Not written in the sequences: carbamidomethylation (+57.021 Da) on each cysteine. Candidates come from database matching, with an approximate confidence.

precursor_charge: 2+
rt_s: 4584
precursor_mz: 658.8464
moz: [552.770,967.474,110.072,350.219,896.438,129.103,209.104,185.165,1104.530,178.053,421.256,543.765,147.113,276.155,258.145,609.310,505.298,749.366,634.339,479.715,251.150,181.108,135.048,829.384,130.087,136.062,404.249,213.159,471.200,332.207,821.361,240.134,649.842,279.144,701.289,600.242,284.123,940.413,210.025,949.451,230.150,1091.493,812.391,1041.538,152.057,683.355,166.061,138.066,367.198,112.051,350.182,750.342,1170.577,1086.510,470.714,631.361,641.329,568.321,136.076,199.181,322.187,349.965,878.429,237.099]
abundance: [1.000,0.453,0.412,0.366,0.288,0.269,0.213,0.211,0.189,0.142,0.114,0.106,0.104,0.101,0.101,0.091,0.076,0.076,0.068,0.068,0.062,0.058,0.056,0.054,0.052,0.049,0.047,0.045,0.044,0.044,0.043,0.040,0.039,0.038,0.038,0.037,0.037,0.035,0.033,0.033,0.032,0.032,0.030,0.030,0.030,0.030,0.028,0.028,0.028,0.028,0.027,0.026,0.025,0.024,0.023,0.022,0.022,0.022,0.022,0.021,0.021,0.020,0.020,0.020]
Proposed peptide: VIHAFDETKEK
Est. probability: 0.99
Neutral mass: 1315.678 Da | Stretches of unproven order: none
Peak identities:
* 110.07 = Imm-H
* 129.10 = y1-H2O
* 130.09 = y1-NH3
* 147.11 = y1
* 181.11 = internal-HA-CO
* 185.17 = a2
* 209.10 = internal-HA
* 213.16 = b2
* 230.15 = internal-TK
* 251.15 = internal-IH
* 258.15 = y2-H2O
* 276.16 = y2
* 322.19 = internal-IHA
* 332.21 = b3-H2O
* 350.22 = b3
* 404.25 = y3
* 421.26 = b4
* 471.20 = internal-HAFD
* 505.30 = y4
* 543.77 = y9-H2O^2+
* 552.77 = y9^2+
* 568.32 = b5
* 609.31 = y10^2+
* 634.34 = y5
* 649.84 = parent-H2O^2+
* 683.36 = b6
* 749.37 = y6
* 812.39 = b7
* 878.43 = y7-H2O
* 896.44 = y7
* 967.47 = y8
* 1041.54 = b9
* 1086.51 = y9-H2O
* 1104.53 = y9
* 1170.58 = b10

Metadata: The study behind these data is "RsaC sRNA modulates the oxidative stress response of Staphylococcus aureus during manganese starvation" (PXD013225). The sample was sourced from Staphylococcus aureus. Digest: trypsin.